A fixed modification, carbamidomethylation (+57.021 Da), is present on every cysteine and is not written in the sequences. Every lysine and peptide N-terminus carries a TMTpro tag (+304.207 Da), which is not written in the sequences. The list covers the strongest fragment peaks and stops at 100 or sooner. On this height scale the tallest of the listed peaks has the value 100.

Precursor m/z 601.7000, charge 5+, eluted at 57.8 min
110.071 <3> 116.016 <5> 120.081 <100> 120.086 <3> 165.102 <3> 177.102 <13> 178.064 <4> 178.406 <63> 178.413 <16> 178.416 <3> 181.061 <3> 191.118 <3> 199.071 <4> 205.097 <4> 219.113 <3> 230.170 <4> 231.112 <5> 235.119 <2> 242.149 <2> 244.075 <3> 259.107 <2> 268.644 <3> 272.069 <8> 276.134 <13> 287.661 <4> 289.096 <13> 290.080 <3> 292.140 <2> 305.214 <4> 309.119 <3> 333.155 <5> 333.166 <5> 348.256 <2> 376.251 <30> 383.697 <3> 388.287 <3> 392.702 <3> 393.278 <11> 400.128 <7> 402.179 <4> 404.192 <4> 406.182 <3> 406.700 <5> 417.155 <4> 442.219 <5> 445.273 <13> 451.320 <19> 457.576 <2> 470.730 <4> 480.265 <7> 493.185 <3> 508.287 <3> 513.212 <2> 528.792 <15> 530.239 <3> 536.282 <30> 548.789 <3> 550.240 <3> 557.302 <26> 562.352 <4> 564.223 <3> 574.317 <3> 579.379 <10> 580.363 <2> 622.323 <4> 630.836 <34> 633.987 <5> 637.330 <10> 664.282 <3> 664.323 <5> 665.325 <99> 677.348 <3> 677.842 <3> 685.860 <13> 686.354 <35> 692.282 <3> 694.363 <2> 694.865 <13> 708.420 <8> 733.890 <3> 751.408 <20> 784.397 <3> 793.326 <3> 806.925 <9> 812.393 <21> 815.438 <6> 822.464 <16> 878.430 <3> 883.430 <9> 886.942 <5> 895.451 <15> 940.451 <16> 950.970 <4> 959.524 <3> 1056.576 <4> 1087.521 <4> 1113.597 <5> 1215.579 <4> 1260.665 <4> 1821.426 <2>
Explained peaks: imm H = 110.07, imm F = 120.08, internal GF-CO = 177.10, internal FA-CO = 191.12, internal GF = 205.10, internal FA = 219.11, internal PH = 235.12, internal QI = 242.15, internal CE-H2O = 272.07, internal FQ = 276.13, internal QC = 289.10, internal CE = 290.08, internal GPH = 292.14, cleaved tag = 305.21, internal GFQ = 333.16, a1 = 348.26, b1 = 376.25, internal CQI = 402.18, internal AGFQ = 404.19, internal GPHN = 406.18, internal QCQ = 417.16, y1 = 451.32, y5 2+ = 480.27, internal GFQC = 493.19, a2 = 508.29, y6 2+ = 528.79, internal QCQI = 530.24, b2 = 536.28, y7-NH3 2+ = 548.79, y7 2+ = 557.30, y2-NH3 = 562.35, internal FQCQ = 564.22, y2 = 579.38, y8-NH3 2+ = 622.32, y8 2+ = 630.84, a3 = 637.33, b3 = 665.33, y9-H2O 2+ = 685.86, y9-NH3 2+ = 686.35, y9 2+ = 694.87, y3 = 708.42, y10 2+ = 751.41, a4 = 784.40, y11-NH3 2+ = 806.93, b4 = 812.39, y11 2+ = 815.44, y4 = 822.46, b5 = 883.43, y12-NH3 2+ = 886.94, y12 2+ = 895.45, b6 = 940.45, y13-NH3 2+ = 950.97, y5 = 959.52, y6 = 1056.58, b7 = 1087.52, y7 = 1113.60, b8 = 1215.58, y8 = 1260.67
Possible peptides:
  ACEFAGFQCQIQFGPHNEQK, 99%
Elemental formula: C120[13C]14H200N32[15N]4O38S2
Share of listed intensity explained: 76%
Backbone bonds with an ion: 19 of 19
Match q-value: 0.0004
Measured neutral mass: 3003.464 Da

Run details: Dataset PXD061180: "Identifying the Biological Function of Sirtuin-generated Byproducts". The sample was taken from Homo sapiens. The sample: strain: HCT116; material: cell lysate; extract: soluble fraction after 48-58 °C heat gradient; multiplexed treatments: water control, O-acetyl-ADP-ribose, ADP-ribose, nicotinamide, NAD, AMP (1 mM each). Digestion: trypsin. Fragmentation: HCD; instrument: Orbitrap Fusion Lumos.